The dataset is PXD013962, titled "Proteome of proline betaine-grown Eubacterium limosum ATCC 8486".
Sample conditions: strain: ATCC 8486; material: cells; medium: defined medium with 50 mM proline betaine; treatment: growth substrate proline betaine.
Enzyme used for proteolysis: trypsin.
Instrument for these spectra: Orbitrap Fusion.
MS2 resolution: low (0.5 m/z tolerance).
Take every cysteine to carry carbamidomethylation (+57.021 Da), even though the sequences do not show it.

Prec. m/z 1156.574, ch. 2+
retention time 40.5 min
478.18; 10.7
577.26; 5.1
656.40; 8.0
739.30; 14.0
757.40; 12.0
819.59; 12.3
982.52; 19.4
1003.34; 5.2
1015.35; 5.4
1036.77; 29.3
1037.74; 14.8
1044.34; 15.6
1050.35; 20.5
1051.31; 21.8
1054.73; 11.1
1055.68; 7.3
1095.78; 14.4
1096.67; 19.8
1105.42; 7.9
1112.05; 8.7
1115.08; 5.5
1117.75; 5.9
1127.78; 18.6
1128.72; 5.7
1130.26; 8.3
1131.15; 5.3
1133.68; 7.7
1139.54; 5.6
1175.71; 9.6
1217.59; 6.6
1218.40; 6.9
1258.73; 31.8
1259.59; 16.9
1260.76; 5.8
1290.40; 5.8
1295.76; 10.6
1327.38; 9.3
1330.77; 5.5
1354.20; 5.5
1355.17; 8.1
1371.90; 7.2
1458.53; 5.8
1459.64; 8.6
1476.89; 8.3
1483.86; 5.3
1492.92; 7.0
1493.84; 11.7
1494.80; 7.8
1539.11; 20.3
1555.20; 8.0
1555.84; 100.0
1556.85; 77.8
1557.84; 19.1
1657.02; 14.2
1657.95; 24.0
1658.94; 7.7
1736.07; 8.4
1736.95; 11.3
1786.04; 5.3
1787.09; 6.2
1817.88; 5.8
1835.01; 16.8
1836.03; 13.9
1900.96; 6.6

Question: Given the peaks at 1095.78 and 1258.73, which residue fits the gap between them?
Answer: The step is 162.95; tyrosine (Y) has residue mass 163.06 and matches it.

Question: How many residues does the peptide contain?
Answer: The peptide has 20 residues.

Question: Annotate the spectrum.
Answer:
  478.18 y4
  577.26 y5
  819.59 y7
  982.52 y8
  1095.78 y9
  1258.73 y10
  1371.90 y11
  1555.84 y13
  1657.02 y14
  1786.04 y15
  1900.96 y16
  1015.35 y17++
  656.40 b6
  757.40 b7
  1054.73 b10
  1217.59 b11
  1330.77 b12
  1493.84 b13
  1736.07 b15
  1835.01 b16
  739.30 b7-H2O
  1036.77 b10-H2O
  1476.89 b13-NH3
  1817.88 b16-NH3
  1037.74 b10-H2O isotope
  1055.68 b10 isotope
  1259.59 y10 isotope
  1494.80 b13 isotope
  1556.85 y13 isotope
  1787.09 y15 isotope
  1836.03 b16 isotope

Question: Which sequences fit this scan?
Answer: VIAQDETPSLYLYELVMDGR (very strong, 99%)

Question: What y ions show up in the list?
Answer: y4, y5, y7, y8, y9, y10, y11, y13, y14, y15, y16 and y17.